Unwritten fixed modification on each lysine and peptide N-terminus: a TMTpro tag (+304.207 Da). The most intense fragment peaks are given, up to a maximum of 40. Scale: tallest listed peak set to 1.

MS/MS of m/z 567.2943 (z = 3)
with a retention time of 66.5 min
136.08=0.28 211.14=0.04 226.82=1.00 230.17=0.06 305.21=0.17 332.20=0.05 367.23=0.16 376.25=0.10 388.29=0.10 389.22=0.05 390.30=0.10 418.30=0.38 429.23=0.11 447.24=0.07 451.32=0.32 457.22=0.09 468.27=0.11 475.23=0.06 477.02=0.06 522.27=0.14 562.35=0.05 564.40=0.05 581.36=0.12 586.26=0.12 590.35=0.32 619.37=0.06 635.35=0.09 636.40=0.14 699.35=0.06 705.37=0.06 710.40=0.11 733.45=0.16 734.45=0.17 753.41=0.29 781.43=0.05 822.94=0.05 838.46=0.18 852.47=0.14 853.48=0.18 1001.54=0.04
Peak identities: 586.26 -> y4; 699.35 -> y5; 418.30 -> b1; 581.36 -> b2; 710.40 -> b3; 781.43 -> b4; 838.46 -> b5; 522.27 -> y4-CH4SO; 635.35 -> y5-CH4SO; 390.30 -> a1; 136.08 -> imm. Y; 305.21 -> cleaved tag
Best candidate: LYEAGYITYM[+15.9949]R - high, 99%
Formula: C72[13C]7H119N15[15N]2O22S
Calculated mass: 1698.8612 Da
Precursor error: -0.1 ppm
Bond coverage: 7 of 10
Observed mass: 1698.861 Da

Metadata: Digested with trypsin. Instrument | Orbitrap Fusion Lumos.